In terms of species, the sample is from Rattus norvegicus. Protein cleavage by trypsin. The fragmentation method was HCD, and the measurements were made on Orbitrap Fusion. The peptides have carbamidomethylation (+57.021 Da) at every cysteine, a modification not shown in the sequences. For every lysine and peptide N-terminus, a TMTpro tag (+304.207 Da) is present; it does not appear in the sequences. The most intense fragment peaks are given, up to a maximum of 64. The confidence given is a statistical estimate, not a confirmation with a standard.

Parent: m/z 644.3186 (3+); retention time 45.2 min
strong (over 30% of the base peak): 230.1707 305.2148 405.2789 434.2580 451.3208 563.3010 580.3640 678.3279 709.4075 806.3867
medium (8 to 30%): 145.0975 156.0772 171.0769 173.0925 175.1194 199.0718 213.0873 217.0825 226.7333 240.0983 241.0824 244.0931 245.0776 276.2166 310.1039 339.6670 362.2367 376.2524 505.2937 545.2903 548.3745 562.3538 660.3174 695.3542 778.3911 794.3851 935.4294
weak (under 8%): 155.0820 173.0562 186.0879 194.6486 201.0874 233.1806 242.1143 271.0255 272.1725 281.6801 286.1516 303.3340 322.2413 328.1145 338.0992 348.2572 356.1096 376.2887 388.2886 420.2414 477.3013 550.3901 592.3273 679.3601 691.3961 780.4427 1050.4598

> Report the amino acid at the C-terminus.
That is lysine (K).

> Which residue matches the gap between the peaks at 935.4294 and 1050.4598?
The gap is 115.0304, which matches aspartate (D), residue mass 115.0269.

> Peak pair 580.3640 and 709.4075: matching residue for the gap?
That is a gap of 129.0435, so it matches glutamate (E) (residue mass 129.0426).

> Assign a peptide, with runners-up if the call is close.
1) EEDQEDTAEEK: confident

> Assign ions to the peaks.
ion	m/z
y1	451.3208
y2	580.3640
y3	709.4075
y4	780.4427
b1	434.2580
b2	563.3010
b3	678.3279
b4	806.3867
b5	935.4294
b6	1050.4598
y2-H2O	562.3538
y2-H2O^2	281.6801
y3-H2O	691.3961
b2-H2O	545.2903
b3-H2O	660.3174
a4	778.3911
internal TA-CO	145.0975
internal TA-H2O	155.0820
internal TA	173.0925
internal DT-H2O	199.0718
internal AE	201.0874
internal DT	217.0825
internal DQ	244.0931
internal ED	245.0776
intact tag	305.2148

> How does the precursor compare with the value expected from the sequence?
From the calculated m/z, 644.3173, an error of +2.0 ppm follows.

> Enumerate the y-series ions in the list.
y1, y2, y3 and y4.

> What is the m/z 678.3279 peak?
The signal at m/z 678.3279 is annotated b3: the first 3 residues (EED), charge 1+.